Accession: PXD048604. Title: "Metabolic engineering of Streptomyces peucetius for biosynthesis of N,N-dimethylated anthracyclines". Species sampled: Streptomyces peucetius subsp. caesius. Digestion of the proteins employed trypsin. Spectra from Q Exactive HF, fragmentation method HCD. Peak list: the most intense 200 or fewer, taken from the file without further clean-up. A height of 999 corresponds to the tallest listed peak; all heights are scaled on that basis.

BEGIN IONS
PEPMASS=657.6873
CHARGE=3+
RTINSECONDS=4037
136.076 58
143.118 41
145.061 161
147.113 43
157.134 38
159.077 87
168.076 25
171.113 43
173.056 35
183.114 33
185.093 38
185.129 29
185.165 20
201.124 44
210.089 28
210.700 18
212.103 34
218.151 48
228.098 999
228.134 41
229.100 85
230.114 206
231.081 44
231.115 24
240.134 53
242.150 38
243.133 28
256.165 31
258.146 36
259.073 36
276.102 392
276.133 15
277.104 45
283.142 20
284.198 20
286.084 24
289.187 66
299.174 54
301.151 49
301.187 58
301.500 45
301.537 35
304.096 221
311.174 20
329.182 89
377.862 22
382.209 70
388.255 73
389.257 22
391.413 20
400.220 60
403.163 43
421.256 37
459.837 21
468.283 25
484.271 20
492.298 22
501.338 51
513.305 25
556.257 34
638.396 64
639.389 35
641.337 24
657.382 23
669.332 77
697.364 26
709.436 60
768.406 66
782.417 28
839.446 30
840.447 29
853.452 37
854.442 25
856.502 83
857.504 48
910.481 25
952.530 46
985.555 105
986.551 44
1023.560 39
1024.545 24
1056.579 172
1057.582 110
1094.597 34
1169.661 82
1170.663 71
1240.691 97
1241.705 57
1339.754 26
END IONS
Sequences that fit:
1) (+57.02)-DMVTGAVALAEFAHIVAAK (85%)
Elemental formula: C88H143N23O26S
Calculated mass: 1970.0295 Da
Precursor error: +5.3 ppm
Explained intensity: 51%
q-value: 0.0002
Interpreted peaks:
147.113 → y1
218.151 → y2
289.187 → y3
388.255 → y4
501.338 → y5
638.396 → y6
709.436 → y7
856.502 → y8
985.555 → y9
1056.579 → y10
1169.661 → y11
1240.691 → y12
1339.754 → y13
173.056 → b1
304.096 → b2
403.163 → b3
201.124 → y2-NH3
484.271 → y9-H2O 2+
286.084 → b2-H2O
145.061 → a1
276.102 → a2
212.103 → internal TGA-H2O
228.134 → internal GAV
230.114 → internal TGA
240.134 → internal VTG-H2O
242.150 → internal AVA
256.165 → internal ALA
258.146 → internal VTG
284.198 → internal VAL
329.182 → internal VTGA
421.256 → internal AHIV
231.115 → internal TGA 13C
277.104 → a2 13C
389.257 → y4 13C
857.504 → y8 13C
986.551 → y9 13C
1057.582 → y10 13C
1170.663 → y11 13C
1241.705 → y12 13C